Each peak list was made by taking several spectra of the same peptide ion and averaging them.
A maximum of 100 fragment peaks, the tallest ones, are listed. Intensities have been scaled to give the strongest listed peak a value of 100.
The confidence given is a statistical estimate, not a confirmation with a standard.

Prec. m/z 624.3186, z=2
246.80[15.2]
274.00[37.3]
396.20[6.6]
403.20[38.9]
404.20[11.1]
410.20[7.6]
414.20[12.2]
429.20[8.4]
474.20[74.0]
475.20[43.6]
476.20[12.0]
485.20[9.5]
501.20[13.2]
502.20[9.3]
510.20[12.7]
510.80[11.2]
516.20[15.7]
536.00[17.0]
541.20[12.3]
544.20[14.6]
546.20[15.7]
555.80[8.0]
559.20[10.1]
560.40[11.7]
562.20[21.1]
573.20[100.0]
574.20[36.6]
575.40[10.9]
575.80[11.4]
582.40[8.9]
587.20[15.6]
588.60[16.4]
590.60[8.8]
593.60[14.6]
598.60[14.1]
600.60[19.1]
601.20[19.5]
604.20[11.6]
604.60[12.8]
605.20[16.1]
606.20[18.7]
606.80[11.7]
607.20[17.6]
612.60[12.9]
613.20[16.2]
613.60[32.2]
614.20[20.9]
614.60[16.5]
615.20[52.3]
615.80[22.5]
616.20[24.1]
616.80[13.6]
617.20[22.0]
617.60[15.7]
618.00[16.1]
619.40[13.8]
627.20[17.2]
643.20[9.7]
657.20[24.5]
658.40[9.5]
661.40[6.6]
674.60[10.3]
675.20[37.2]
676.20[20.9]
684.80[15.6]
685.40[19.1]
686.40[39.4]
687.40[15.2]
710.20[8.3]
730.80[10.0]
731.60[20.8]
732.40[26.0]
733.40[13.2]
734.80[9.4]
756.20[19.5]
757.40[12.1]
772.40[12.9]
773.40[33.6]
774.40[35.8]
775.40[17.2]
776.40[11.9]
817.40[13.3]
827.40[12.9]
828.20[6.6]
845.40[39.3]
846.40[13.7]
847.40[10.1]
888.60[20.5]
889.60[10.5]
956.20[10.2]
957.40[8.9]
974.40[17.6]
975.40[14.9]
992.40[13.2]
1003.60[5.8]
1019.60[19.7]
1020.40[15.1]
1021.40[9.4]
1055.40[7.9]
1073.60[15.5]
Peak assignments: 274.00 (y2 +VR), 403.20 (y3 +E), 474.20 (y4 +A), 573.20 (y5 +V), 686.40 (y6 +I), 773.40 (y7 +S), 888.60 (y8 +D), 1019.60 (y9 +M), 562.20 (b5), 675.20 (b6 +I), 774.40 (b7 +V), 845.40 (b8 +A), 974.40 (b9 +E), 1073.60 (b10 +V), 544.20 (b5-H2O), 827.40 (b8-H2O), 1055.40 (b10-H2O), 615.20 (parent-H2O++), 404.20 (y3 isotope), 574.20 (y5 isotope), 676.20 (b6 isotope), 687.40 (y6 isotope), 775.40 (b7 isotope), 846.40 (b8 isotope), 889.60 (y8 isotope), 1020.40 (y9 isotope)
Shortlist:
- LDMDSIVAEVR (high, 99%)
Modifications: none
Chemical formula: C52H90N14O19S
Theoretical neutral mass: 1246.6227 Da
Bonds covered: 9 of 10
Residues whose order the peaks leave open: L1-D2

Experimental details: The sample analysed here came from Danio rerio. Method used for fragmentation: CID. Expect fragment mass errors of up to 0.5 m/z.